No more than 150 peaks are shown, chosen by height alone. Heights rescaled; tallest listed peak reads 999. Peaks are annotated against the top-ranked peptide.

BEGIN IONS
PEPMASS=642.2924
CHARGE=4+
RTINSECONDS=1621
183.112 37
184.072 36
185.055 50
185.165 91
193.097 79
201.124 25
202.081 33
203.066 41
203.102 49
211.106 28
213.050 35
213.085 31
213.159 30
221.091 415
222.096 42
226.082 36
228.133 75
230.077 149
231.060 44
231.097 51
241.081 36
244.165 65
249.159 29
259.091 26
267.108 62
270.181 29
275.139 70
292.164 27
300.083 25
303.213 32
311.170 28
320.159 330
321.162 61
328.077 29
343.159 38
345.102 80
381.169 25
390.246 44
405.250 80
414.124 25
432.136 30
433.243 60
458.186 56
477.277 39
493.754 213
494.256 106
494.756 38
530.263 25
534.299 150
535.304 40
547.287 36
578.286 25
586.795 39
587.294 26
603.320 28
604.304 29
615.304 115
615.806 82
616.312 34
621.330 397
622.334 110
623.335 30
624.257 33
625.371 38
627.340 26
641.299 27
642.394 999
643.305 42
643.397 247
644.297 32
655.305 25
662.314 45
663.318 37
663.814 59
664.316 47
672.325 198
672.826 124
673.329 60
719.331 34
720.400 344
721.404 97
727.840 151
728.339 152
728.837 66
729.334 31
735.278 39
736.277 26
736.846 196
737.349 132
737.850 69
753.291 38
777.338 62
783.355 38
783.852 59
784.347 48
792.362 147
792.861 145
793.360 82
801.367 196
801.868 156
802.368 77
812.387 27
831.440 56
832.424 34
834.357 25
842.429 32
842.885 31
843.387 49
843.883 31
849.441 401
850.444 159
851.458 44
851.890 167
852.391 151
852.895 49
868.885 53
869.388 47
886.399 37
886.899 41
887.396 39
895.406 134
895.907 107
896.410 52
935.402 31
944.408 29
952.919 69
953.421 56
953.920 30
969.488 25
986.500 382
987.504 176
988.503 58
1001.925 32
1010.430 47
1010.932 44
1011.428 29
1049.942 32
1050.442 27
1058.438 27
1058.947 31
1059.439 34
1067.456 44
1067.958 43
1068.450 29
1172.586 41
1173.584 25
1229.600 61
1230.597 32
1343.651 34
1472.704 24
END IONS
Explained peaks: y(2) 303.213; y(3) 390.246; y(4) 477.277; y(5) 534.299; y(6) 621.330; y(6) 2+ 311.170; y(7) 720.400; y(8) 849.441; y(9) 986.500; y(9) 2+ 493.754; y(10) 1172.586; y(10) 2+ 586.795; y(11) 1229.600; y(11) 2+ 615.304; y(12) 1343.651; y(12) 2+ 672.325; y(13) 2+ 736.846; y(14) 2+ 801.367; y(15) 2+ 851.890; y(16) 2+ 895.406; y(17) 2+ 952.919; y(18) 2+ 1010.430; y(19) 2+ 1067.456; b(2) 221.091; b(3) 320.159; b(4) 433.243; b(5) 547.287; b(6) 662.314; b(7) 777.338; y(6)-H2O 603.320; y(6)-NH3 604.304; y(10)-NH3 2+ 578.286; y(12)-NH3 2+ 663.814; y(13)-H2O 2+ 727.840; y(13)-NH3 2+ 728.339; y(14)-H2O 2+ 792.362; y(15)-H2O 2+ 842.885; y(16)-H2O 2+ 886.399; y(17)-NH3 2+ 944.408; y(18)-NH3 2+ 1001.925; b(5)-NH3 530.263; b(6)-H2O 644.297; a(2) 193.097; a(3) 292.164; a(4) 405.250; DS-H2O internal 185.055; VI-CO internal 185.165; ND-CO internal 202.081; DS internal 203.066; TE-CO internal 203.102; TE-H2O internal 213.085; VI internal 213.159; IN internal 228.133; ND internal 230.077; DD internal 231.060; TE internal 231.097; EE-H2O internal 241.081; EE internal 259.091; HE internal 267.108; GVI internal 270.181; IND internal 343.159; NDD internal 345.102; GWH internal 381.169; NDDS internal 432.136; INDD internal 458.186; b(2) isotope 222.096; b(3) isotope 321.162; y(9) 2+ isotope 494.256; y(9) 2+ 2nd isotope 494.756; y(5) isotope 535.304; y(10) 2+ isotope 587.294; y(11) 2+ isotope 615.806; y(11) 2+ 2nd isotope 616.312; y(6) isotope 622.334; y(6) 2nd isotope 623.335; b(6) isotope 663.318; y(12)-NH3 2+ isotope 664.316; y(12) 2+ isotope 672.826; y(12) 2+ 2nd isotope 673.329; y(7) isotope 721.404; y(13)-NH3 2+ isotope 728.837; y(13)-NH3 2+ 2nd isotope 729.334; y(13) 2+ isotope 737.349; y(13) 2+ 2nd isotope 737.850; y(14)-H2O 2+ isotope 792.861; y(14)-H2O 2+ 2nd isotope 793.360; y(14) 2+ isotope 801.868; y(14) 2+ 2nd isotope 802.368; y(15)-H2O 2+ isotope 843.387; y(15)-H2O 2+ 2nd isotope 843.883; y(8) isotope 850.444; y(15) 2+ isotope 852.391; y(15) 2+ 2nd isotope 852.895; y(16)-H2O 2+ isotope 886.899; y(16)-H2O 2+ 2nd isotope 887.396; y(16) 2+ isotope 895.907; y(16) 2+ 2nd isotope 896.410; y(17) 2+ isotope 953.421; y(17) 2+ 2nd isotope 953.920; y(9) isotope 987.504; y(9) 2nd isotope 988.503; y(18) 2+ isotope 1010.932; y(18) 2+ 2nd isotope 1011.428; y(19) 2+ isotope 1067.958; y(10) isotope 1173.584; y(11) isotope 1230.597
Candidates, best first: {"YGVINDDSTEENGWHEVSGSSKR": 0.99}
Mods: none
Formula: C107H160N32O42
Precursor mass error: +1.4 ppm
Share of listed intensity explained: 77%
Backbone bonds with an ion: 20 of 22
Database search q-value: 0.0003
Order not shown by the fragments: Y1-G2, K22-R23

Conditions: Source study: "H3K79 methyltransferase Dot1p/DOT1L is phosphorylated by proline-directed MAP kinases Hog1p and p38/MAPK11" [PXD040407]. Source organism: Saccharomyces cerevisiae. Cleaved with trypsin. Data were collected on Q Exactive HF.